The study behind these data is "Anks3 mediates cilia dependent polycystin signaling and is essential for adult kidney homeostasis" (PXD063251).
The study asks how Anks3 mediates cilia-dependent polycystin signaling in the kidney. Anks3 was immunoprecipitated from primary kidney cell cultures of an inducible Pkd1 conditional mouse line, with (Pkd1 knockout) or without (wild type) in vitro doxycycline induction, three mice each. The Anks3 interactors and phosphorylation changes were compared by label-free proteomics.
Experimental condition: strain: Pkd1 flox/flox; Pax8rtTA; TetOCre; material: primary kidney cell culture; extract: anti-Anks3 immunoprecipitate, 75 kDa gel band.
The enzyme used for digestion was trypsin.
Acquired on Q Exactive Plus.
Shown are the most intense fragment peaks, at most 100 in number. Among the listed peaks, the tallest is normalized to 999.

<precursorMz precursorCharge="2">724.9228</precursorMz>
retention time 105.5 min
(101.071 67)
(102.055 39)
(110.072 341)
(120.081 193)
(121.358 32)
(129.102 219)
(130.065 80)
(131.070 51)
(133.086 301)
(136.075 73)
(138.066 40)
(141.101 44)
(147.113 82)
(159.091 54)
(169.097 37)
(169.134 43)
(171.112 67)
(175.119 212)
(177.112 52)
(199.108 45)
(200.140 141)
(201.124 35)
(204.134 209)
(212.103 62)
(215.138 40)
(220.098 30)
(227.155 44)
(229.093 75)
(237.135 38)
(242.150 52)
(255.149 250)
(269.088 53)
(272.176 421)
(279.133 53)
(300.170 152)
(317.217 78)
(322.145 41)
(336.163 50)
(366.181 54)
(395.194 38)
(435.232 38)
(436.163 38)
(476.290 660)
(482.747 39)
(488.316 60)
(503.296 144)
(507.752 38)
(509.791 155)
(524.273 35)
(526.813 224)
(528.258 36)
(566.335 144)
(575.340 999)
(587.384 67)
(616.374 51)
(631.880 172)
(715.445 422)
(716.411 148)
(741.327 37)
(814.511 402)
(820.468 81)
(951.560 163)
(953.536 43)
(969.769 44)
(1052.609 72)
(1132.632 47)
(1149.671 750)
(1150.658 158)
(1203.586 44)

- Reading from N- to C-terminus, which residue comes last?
  R, that is, arginine.

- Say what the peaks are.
  175.119 [y1] | 488.316 [y4] | 587.384 [y5] | 715.445 [y6] | 814.511 [y7] | 951.560 [y8] | 476.290 [y8^2+] | 1052.609 [y9] | 526.813 [y9^2+] | 1149.671 [y10] | 575.340 [y10^2+] | 631.880 [y11^2+] | 300.170 [b2] | 1132.632 [y10-NH3] | 566.335 [y10-H2O^2+] | 272.176 [a2] | 716.411 [prec-NH3^2+] | 171.112 [int(PT-CO)] | 199.108 [int(PT)] | 201.124 [int(VT)] | 237.135 [int(HV)] | 336.163 [int(PTH)] | 435.232 [int(PTHV)] | 101.071 [immonium Q] | 110.072 [immonium H] | 159.091 [immonium W]

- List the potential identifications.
  WLPTHVQVTVLR (very high)

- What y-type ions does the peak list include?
  y1, y4, y5, y6, y7, y8, y9, y10 and y11.

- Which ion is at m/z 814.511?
  At m/z 814.511: y7, corresponding to the last 7 residues (VQVTVLR), charge 1+.

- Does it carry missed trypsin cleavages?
  Missed cleavages: none.